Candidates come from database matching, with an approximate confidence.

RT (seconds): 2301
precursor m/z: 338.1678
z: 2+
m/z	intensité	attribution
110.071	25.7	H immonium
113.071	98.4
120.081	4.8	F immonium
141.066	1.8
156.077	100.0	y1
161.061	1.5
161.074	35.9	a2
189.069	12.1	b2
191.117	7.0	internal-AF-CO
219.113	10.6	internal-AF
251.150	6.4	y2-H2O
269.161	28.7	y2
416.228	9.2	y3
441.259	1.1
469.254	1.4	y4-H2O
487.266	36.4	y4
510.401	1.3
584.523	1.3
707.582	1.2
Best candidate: GMAFLH
Certainty: confident
Modifications: none | Elemental formula: C31H46N8O7S | Calculated mass: 674.3210 Da | Explained intensity: 72%

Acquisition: Origin (species): Homo sapiens. Fragmentation technique: HCD.